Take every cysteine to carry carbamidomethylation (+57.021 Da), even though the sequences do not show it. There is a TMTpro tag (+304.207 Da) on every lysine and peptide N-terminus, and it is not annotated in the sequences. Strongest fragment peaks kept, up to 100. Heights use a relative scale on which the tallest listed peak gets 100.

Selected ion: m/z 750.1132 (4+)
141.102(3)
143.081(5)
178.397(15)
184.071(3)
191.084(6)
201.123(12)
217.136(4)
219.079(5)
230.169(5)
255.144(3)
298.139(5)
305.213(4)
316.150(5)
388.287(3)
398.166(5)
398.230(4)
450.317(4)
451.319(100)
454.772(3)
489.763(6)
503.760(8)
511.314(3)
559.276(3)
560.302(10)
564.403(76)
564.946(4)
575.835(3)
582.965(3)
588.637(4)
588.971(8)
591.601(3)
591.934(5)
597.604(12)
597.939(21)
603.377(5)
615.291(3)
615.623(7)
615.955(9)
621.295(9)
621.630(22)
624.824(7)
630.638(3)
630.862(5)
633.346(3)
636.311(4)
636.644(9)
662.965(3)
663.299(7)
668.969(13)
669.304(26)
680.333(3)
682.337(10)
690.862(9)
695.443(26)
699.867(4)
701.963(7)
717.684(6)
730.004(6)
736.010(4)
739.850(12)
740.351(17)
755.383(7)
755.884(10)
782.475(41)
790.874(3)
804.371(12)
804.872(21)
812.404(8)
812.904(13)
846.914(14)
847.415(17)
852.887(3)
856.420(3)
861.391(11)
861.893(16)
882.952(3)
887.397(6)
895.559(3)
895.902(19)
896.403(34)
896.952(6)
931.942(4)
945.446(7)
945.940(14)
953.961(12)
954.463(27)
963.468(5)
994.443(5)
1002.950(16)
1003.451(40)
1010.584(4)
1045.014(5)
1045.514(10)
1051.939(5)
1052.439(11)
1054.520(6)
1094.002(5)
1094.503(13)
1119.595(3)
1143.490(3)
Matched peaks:
451.32 y1 +K
564.40 y2 +L
695.44 y3 +M
782.48 y4 +S
895.56 y5 +I
1010.58 y6 +D
503.76 b5++
1119.60 b6 +L
560.30 b6++
624.82 b7++ +E
682.34 b8++ +D
739.85 b9++ +D
804.37 b10++ +E
861.39 b11++ +N
1051.94 b14++ +S[Phospho]VD
398.23 b4-H3PO4++
454.77 b5-H3PO4++
511.31 b6-H3PO4++
575.84 b7-H3PO4++
633.35 b8-H3PO4++
690.86 b9-H3PO4++
755.38 b10-H3PO4++
812.40 b11-H3PO4++
852.89 b11-NH3++
895.90 b12-H3PO4++
945.45 b13-H3PO4++
1002.95 b14-H3PO4++
1143.49 b16-NH3++
191.08 int SM-CO
201.12 int IS
219.08 int SM
298.14 int DIS-H2O
316.15 int DIS
305.21 whole tag
740.35 b9++ M+1
755.88 b10-H3PO4++ M+1
804.87 b10++ M+1
812.90 b11-H3PO4++ M+1
861.89 b11++ M+1
896.40 b12-H3PO4++ M+1
945.94 b13-H3PO4++ M+1
1052.44 b14++ M+1
Putative IDs: {"QRS[Phospho]HILEDDENS[Phospho]VDISMLK": 0.99}
Chemical formula: C108[13C]14H205N29[15N]4O47P2S; Theoretical neutral mass: 2996.4213 Da; Error: +0.8 ppm; Neutral mass: 2996.424 Da

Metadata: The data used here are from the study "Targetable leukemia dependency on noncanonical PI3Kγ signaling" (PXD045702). Species sampled: Homo sapiens. Conditions of this sample: extract: phosphopeptide enrichment (Fe-NTA). Proteins were digested with trypsin. The fragmentation method was HCD, and the measurements were made on Orbitrap Fusion Lumos.